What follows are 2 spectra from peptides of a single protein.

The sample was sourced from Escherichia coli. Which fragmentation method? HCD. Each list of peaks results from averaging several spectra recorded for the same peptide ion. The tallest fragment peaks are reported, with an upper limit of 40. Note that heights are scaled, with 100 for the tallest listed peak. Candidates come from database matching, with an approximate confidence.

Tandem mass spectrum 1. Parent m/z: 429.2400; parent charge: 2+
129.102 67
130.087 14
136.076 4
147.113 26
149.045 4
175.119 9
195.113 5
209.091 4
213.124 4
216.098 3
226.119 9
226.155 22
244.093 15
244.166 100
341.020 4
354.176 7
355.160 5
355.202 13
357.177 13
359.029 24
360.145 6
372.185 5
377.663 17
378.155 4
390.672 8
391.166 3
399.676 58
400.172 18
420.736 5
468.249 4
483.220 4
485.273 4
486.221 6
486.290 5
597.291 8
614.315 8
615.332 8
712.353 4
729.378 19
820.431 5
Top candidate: KNELEPK
Match confidence: almost certain
Other contenders: n/a
Peak labels: y1-H2O at 129.102, y1-NH3 at 130.087, y1 at 147.113, internal NE-CO at 216.098, b2-NH3 at 226.119, y2-H2O at 226.155, internal NE at 244.093, y2 at 244.166, b3-H2O at 354.176, b3-NH3 at 355.160, y3-H2O at 355.202, internal NEL at 357.177, b3 at 372.185, b4-NH3 at 468.249, b4 at 485.273, internal NELE at 486.221, y4 at 486.290, b5-NH3 at 597.291, b5 at 614.315, y5 at 615.332, y6-NH3 at 712.353, y6 at 729.378

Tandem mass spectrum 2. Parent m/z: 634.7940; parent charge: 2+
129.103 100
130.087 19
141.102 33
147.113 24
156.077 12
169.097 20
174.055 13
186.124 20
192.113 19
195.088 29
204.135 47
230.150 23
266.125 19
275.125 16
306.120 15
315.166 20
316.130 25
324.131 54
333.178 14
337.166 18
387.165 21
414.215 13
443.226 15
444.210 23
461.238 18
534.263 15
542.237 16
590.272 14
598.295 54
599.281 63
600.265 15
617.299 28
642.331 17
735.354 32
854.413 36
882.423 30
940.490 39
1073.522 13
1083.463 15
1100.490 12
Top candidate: APW(+31.99)FHHQEGK
Match confidence: almost certain
Other contenders: n/a
Peak labels: y1-H2O at 129.103, y1-NH3 at 130.087, a2 at 141.102, y1 at 147.113, b2 at 169.097, y2-H2O at 186.124, y2 at 204.135, internal HQ at 266.125, internal HH at 275.125, y3-H2O at 315.166, internal PW(+31.99) at 316.130, y3 at 333.178, b3 at 387.165, y4-H2O at 443.226, y4-NH3 at 444.210, y4 at 461.238, y8-NH3²⁺ at 542.237, y9-H2O²⁺ at 590.272, y5 at 598.295, y9²⁺ at 599.281, internal PW(+31.99)FH at 600.265, y6 at 735.354, y7 at 882.423, y8-NH3 at 1083.463, y8 at 1100.490

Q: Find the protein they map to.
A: Glycerophosphodiester phosphodiesterase, periplasmic (glpQ, P09394).

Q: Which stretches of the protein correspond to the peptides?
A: APWFHHQEGK (174-183), KNELEPK (219-225).

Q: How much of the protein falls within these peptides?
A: The coverage comes to 17 of 358 residues, or 5%.